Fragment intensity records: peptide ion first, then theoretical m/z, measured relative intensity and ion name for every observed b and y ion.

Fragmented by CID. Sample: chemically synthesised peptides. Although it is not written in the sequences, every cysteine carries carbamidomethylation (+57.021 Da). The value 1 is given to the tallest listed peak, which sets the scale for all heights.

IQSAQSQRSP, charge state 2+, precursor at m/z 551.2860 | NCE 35
203.103,0.18 "y2"
242.150,0.24 "b2"
329.182,0.03 "b3"
351.680,0.01 "y6^2+"
400.219,0.04 "b4"
430.715,0.03 "y8^2+"
450.238,0.05 "b8^2+"
487.262,0.07 "y4"
493.754,0.03 "b9^2+"
494.744,0.16 "y9^2+"
528.278,0.09 "b5"
574.294,0.15 "y5"
702.353,0.24 "y6"
773.390,0.12 "y7"
860.422,1.00 "y8"
899.469,0.45 "b8"

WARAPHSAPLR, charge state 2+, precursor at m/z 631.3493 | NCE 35
258.124,0.09 "b2"
288.203,0.05 "y2"
340.696,0.04 "y6^2+"
360.190,0.02 "b6^2+"
385.256,0.25 "y3"
389.222,0.06 "y7^2+"
403.706,0.05 "b7^2+"
414.225,0.47 "b3"
424.741,0.02 "y8^2+"
439.225,0.23 "b8^2+"
456.293,0.14 "y4"
485.262,0.22 "b4"
487.751,0.18 "b9^2+"
502.791,0.13 "y9^2+"
538.310,0.14 "y10^2+"
543.325,0.33 "y5"
544.293,0.21 "b10^2+"
582.315,0.14 "b5"
680.384,0.10 "y6"
719.374,0.20 "b6"
777.437,1.00 "y7"
806.406,0.12 "b7"
848.474,0.91 "y8"
877.443,0.77 "b8"
974.495,0.06 "b9"
1075.612,0.03 "y10"
1087.580,0.44 "b10"

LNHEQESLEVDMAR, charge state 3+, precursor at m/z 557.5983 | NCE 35
175.119,0.08 "y1"
183.100,0.02 "b3^2+"
228.134,0.02 "b2"
246.156,0.24 "y2"
247.622,0.01 "b4^2+"
296.150,0.12 "y5^2+"
360.671,0.06 "y6^2+"
365.193,0.02 "b3"
376.172,0.04 "b6^2+"
377.197,0.18 "y3"
417.213,0.11 "y7^2+"
419.688,0.10 "b7^2+"
460.729,0.04 "y8^2+"
476.230,0.36 "b8^2+"
492.223,0.70 "y4"
494.236,0.07 "b4"
525.250,0.11 "y9^2+"
540.751,0.57 "b9^2+"
589.280,0.02 "y10^2+"
590.286,0.53 "b10^2+"
591.292,1.00 "y5"
622.294,0.04 "b5"
647.799,0.16 "b11^2+"
653.801,0.11 "y11^2+"
713.319,0.09 "b12^2+"
720.334,0.69 "y6"
722.330,0.06 "y12^2+"
748.838,0.03 "b13^2+"
751.337,0.10 "b6"
779.352,0.01 "y13^2+"
833.419,0.08 "y7"
838.369,0.13 "b7"
920.451,0.03 "y8"
951.453,0.11 "b8"
1080.496,0.07 "b9"

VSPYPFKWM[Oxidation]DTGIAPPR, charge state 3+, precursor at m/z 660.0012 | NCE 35
369.224,0.13 "y3"
440.262,0.22 "y4"
447.224,0.09 "b4"
553.346,0.09 "y5"
576.781,0.04 "b9^2+"
610.367,0.13 "y6"
634.294,0.04 "b10^2+"
684.818,0.09 "b11^2+"
713.329,0.09 "b12^2+"
766.390,1.00 "y13^2+"
769.871,0.17 "b13^2+"
805.390,0.17 "b14^2+"
847.922,0.09 "y14^2+"
896.448,0.57 "y15^2+"

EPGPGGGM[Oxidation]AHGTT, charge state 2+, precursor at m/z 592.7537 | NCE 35
227.103,0.28 "b2"
278.135,0.01 "y3"
284.124,0.16 "b3"
381.177,0.02 "b4"
415.194,0.11 "y4"
438.198,0.04 "b5"
451.195,0.11 "y10^2+"
454.190,0.47 "b10^2+"
479.706,0.55 "y11^2+"
482.701,0.25 "b11^2+"
486.231,0.07 "y5"
495.220,0.05 "b6"
528.232,0.32 "y12^2+"
533.225,1.00 "b12^2+"
552.241,0.36 "b7"
633.266,0.04 "y6"
690.288,0.14 "y7"
699.277,0.06 "b8"
747.309,0.14 "y8"
770.314,0.07 "b9"
804.331,0.07 "y9"
901.383,0.32 "y10"
907.373,0.18 "b10"
958.405,0.81 "y11"
964.394,0.05 "b11"

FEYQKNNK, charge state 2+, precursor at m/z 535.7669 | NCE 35
261.156,0.06 "y2"
277.118,0.35 "b2"
316.180,0.02 "y5^2+"
375.199,0.15 "y3"
397.711,0.63 "y6^2+"
440.182,0.12 "b3"
462.714,0.17 "b7^2+"
503.294,1.00 "y4"
568.240,0.04 "b4"
631.352,0.18 "y5"
696.335,0.07 "b5"
794.416,0.69 "y6"
810.378,0.07 "b6"
923.458,0.02 "y7"
924.421,0.10 "b7"

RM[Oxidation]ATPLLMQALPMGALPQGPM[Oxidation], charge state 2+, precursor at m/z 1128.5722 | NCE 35
476.229,0.03 "b4"
545.239,0.15 "y5"
658.323,0.02 "y6"
686.365,0.04 "b6"
735.885,0.03 "b13^2+"
799.449,0.05 "b7"
856.456,0.02 "b16^2+"
917.422,0.01 "y9"
930.490,0.13 "b8"
1014.475,0.88 "y10"
1046.049,0.03 "b20^2+"
1058.549,0.08 "b9"
1198.596,0.04 "y12"
1242.670,1.00 "b11"
1326.654,0.04 "y13"
1339.723,0.03 "b12"
1457.695,0.07 "y14"
1470.763,0.03 "b13"
1570.779,0.03 "y15"
1598.822,0.03 "b15"
1711.906,0.18 "b16"
1780.916,0.05 "y17"
1937.017,0.01 "b18"
1994.038,0.01 "b19"

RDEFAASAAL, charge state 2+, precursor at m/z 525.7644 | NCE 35
203.139,0.04 "y2"
361.208,0.04 "y4"
401.178,0.01 "b3"
424.698,0.25 "b8^2+"
432.245,0.02 "y5"
460.217,1.00 "b9^2+"
503.282,0.02 "y6"
619.283,0.02 "b5"
690.321,0.07 "b6"
777.353,0.04 "b7"
779.393,0.01 "y8"
848.390,0.15 "b8"
919.427,0.08 "b9"

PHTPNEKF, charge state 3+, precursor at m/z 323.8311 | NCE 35
166.086,0.07 "y1"
168.587,0.01 "b3^2+"
235.119,0.16 "b2"
274.135,0.18 "b5^2+"
294.181,0.05 "y2"
317.663,1.00 "y5^2+"
336.167,0.05 "b3"
338.656,0.02 "b6^2+"
368.187,0.08 "y6^2+"
402.704,0.04 "b7^2+"
423.224,0.12 "y3"
436.717,0.01 "y7^2+"
537.267,0.06 "y4"

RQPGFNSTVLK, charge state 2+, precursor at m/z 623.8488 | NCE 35
260.197,0.31 "y2"
285.167,0.13 "b2"
350.680,0.03 "b6^2+"
359.265,0.06 "y3"
394.196,0.02 "b7^2+"
439.241,0.02 "b4"
444.720,0.04 "b8^2+"
460.313,0.04 "y4"
481.769,0.02 "y9^2+"
494.254,0.14 "b9^2+"
547.345,0.04 "y5"
550.796,0.04 "b10^2+"
586.310,0.07 "b5"
661.388,0.03 "y6"
700.353,0.11 "b6"
787.385,0.05 "b7"
888.432,0.27 "b8"
962.531,0.21 "y9"
987.501,1.00 "b9"
1090.589,0.07 "y10"
1100.585,0.65 "b10"

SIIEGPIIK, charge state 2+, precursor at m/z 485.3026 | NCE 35
201.123,0.36 "b2"
260.197,0.02 "y2"
314.207,0.16 "b3"
385.245,0.76 "y7^2+"
441.787,0.02 "y8^2+"
443.250,0.20 "b4"
470.334,0.06 "y4"
500.271,0.03 "b5"
527.355,0.40 "y5"
656.398,0.48 "y6"
710.408,0.02 "b7"
769.482,1.00 "y7"
823.492,0.06 "b8"

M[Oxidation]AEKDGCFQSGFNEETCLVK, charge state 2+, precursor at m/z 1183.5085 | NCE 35
476.217,0.06 "b4"
519.296,0.10 "y4"
585.731,0.06 "b10^2+"
591.244,0.26 "b5"
614.242,0.13 "b11^2+"
620.344,0.16 "y5"
648.266,0.06 "b6"
706.330,0.03 "y12^2+"
744.798,0.06 "b13^2+"
749.386,0.13 "y6"
808.296,0.19 "b7"
809.319,0.10 "b14^2+"
859.879,0.06 "y14^2+"
878.429,0.16 "y7"
945.904,0.10 "y16^2+"
955.365,0.19 "b8"
992.472,0.35 "y8"
1004.380,0.06 "b17^2+"
1009.951,0.45 "y17^2+"
1060.922,0.13 "b18^2+"
1074.472,0.29 "y18^2+"
1083.423,0.19 "b9"
1109.991,0.19 "y19^2+"
1110.456,0.19 "b19^2+"
1139.540,0.26 "y9"
1170.455,0.13 "b10"
1196.562,0.45 "y10"
1227.477,0.13 "b11"
1283.594,1.00 "y11"
1374.545,0.16 "b12"
1411.652,0.16 "y12"
1488.588,0.10 "b13"
1558.721,0.32 "y13"
1617.631,0.10 "b14"
1718.751,0.23 "y14"
1746.673,0.06 "b15"
1775.773,0.55 "y15"
1890.800,0.26 "y16"

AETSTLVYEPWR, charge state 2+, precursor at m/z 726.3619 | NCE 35
302.135,0.05 "b3"
361.198,0.02 "y2"
389.167,0.01 "b4"
458.251,0.58 "y3"
490.214,0.05 "b5"
532.282,0.03 "y8^2+"
575.798,0.04 "y9^2+"
587.294,0.64 "y4"
603.298,0.24 "b6"
626.322,0.10 "y10^2+"
690.843,0.04 "y11^2+"
702.367,0.36 "b7"
750.357,1.00 "y5"
849.425,0.79 "y6"
865.430,0.26 "b8"
962.509,0.21 "y7"
994.473,0.30 "b9"
1063.557,0.07 "y8"
1091.526,0.01 "b10"
1150.589,0.05 "y9"
1251.637,0.05 "y10"
1277.605,0.03 "b11"